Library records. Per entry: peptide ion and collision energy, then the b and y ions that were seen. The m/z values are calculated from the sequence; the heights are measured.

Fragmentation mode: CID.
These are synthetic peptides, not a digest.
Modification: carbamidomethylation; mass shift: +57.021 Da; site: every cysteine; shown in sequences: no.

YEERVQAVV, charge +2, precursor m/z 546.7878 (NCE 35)
217.155 [31] = y2
288.192 [17] = y3
293.113 [29] = b2
336.214 [1] = y6++
339.166 [1] = b5++
400.735 [2] = y7++
403.196 [19] = b6++
416.250 [20] = y4
422.156 [13] = b3
438.714 [193] = b7++
488.248 [999] = b8++
515.319 [9] = y5
578.257 [14] = b4
671.420 [8] = y6
677.325 [31] = b5
800.462 [35] = y7
805.384 [106] = b6
876.421 [150] = b7
929.505 [2] = y8
975.489 [63] = b8

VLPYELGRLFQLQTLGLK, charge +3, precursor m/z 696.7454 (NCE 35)
213.160 [25] = b2
260.197 [6] = y2
266.179 [1] = y5++
310.213 [3] = b3
317.218 [34] = y3
330.208 [2] = y6++
386.750 [7] = y7++
430.302 [21] = y4
450.779 [5] = y8++
464.766 [12] = b8++
473.276 [4] = b4
521.308 [17] = b9++
524.313 [14] = y9++
531.350 [35] = y5
594.842 [42] = b10++
602.318 [26] = b5
658.872 [51] = b11++
658.906 [51] = y11++
659.409 [108] = y6
687.417 [82] = y12++
715.403 [62] = b6
715.414 [62] = b12++
743.959 [36] = y13++
772.424 [42] = b7
772.493 [42] = y7
779.443 [43] = b13++
808.480 [51] = y14++
829.967 [30] = b14++
886.509 [46] = b15++
890.012 [23] = y15++
900.551 [43] = y8
915.020 [22] = b16++
928.525 [10] = b8
938.538 [999] = y16++
971.562 [63] = b17++
995.080 [7] = y17++
1041.609 [16] = b9
1047.620 [12] = y9
1160.704 [4] = y10
1188.678 [8] = b10
1316.736 [3] = b11
1316.805 [3] = y11
1429.820 [1] = b12
1557.879 [1] = b13
1615.953 [1] = y14

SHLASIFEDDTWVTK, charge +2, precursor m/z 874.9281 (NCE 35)
248.160 [20] = y2
338.182 [257] = b3
347.229 [42] = y3
409.219 [152] = b4
443.227 [13] = b8++
496.251 [121] = b5
497.230 [84] = y8++
533.308 [122] = y4
558.254 [19] = b10++
609.336 [258] = b6
627.306 [50] = y10++
634.356 [139] = y5
749.383 [120] = y6
751.352 [18] = b13++
756.404 [153] = b7
831.412 [157] = y14++
864.410 [164] = y7
885.446 [86] = b8
993.452 [293] = y8
1000.473 [77] = b9
1115.500 [108] = b10
1140.521 [999] = y9
1216.548 [100] = b11
1253.605 [229] = y10
1340.637 [433] = y11
1402.627 [69] = b12
1411.674 [411] = y12
1501.696 [143] = b13
1524.758 [285] = y13
1602.743 [49] = b14